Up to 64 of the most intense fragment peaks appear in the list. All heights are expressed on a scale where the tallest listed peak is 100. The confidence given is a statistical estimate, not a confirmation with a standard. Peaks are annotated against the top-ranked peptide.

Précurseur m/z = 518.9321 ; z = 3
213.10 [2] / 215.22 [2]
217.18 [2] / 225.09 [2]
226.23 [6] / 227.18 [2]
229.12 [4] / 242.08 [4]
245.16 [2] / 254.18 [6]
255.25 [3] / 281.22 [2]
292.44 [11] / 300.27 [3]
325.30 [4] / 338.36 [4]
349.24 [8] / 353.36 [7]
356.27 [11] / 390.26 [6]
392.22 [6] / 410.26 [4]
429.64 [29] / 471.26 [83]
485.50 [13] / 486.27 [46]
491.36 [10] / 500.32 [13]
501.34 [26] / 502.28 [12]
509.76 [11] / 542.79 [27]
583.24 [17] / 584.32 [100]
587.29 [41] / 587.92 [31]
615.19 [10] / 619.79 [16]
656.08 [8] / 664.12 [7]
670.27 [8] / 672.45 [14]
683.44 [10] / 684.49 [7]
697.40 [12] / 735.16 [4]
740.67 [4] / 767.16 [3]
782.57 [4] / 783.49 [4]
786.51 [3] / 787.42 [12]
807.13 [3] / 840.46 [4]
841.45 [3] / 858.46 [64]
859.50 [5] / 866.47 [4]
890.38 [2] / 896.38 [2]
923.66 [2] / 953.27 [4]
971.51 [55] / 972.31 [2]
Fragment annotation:
  584.32 y5
  471.26 y4
  858.46 b8
  971.51 b9
  486.27 b9++
  429.64 b8++
  542.79 b10++
  672.45 b6
  787.42 b7
  697.40 y6
  356.27 y3
  656.08 y12++
  349.24 y6++
  859.50 b8 iso1
  840.46 b8-H2O
  866.47 y8-NH3
  972.31 b9 iso1
  245.16 b2
  217.18 a2
ID: MLQEAVDALIDNGR[+10.0083] (near certain, 99%)
Modified residues: a heavy SILAC label on R14; Formula: C58[13C]6H109N15[15N]4O23S; Matched intensity: 58%; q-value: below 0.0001; Order not shown by the fragments: M1-L2, Q3-V6, N12-R14

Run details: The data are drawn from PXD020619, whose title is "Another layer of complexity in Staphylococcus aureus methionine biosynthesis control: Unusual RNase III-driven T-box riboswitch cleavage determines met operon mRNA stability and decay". The biological material was derived from Staphylococcus aureus subsp. aureus str. Newman. Sample details: strain: Newman; material: cells; medium: chemically defined medium without methionine; treatment: methionine addition after methionine deprivation; dose: 10 mM methionine. Peptides were produced with trypsin as the protease. Fragment tolerance: 0.5 m/z.